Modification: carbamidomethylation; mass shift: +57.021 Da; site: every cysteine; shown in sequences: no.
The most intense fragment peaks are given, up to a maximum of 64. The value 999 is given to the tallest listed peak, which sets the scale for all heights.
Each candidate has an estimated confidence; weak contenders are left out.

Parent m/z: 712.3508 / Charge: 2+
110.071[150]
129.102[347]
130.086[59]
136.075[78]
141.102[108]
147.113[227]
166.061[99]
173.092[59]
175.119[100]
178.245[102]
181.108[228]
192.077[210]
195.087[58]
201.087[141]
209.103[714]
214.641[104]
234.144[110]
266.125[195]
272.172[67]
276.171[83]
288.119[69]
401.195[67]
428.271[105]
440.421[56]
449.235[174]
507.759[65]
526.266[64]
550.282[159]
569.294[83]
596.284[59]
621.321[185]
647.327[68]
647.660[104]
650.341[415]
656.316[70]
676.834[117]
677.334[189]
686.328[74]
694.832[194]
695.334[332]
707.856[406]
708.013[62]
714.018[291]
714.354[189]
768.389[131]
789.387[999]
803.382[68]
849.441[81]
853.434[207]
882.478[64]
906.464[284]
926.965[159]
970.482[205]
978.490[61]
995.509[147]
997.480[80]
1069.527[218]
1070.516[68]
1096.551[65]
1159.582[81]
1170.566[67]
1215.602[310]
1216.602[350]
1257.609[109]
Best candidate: AHGYNLFATGGTSK
Confidence: very strong
Close rivals: none in contention
Elemental formula: C63H94N18O20 | Monoisotopic mass: 1422.6892 Da | Mass error: -1.5 ppm | Intensity explained: 38% | Precursor neutral mass: 1422.687 Da | Order not fixed by the main ion series: N5-L6, G10-T12
Assignments:
147.113: y1 +K
234.144: y2 +S
449.235: y5 +GGT
550.282: y6 +T
621.321: y7 +A
768.389: y8 +F
995.509: y10 +NL
1215.602: y12 +GY
676.834: y13^2+ +H
209.103: b2 +AH
266.125: b3 +G
656.316: b6 +YNL
803.382: b7 +F
129.102: y1-18
130.086: y1-17
978.490: y10-17
181.108: a2
110.071: Imm-H
136.075: Imm-Y
677.334: y13^2+ iso1
1216.602: y12 iso1

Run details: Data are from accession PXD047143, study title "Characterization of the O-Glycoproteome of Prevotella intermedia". The sample analysed here came from Prevotella intermedia ATCC 25611 = DSM 20706. Sample details: strain: ATCC 25611. The peptides come from proteins digested with trypsin. The instrument was Orbitrap Fusion Lumos.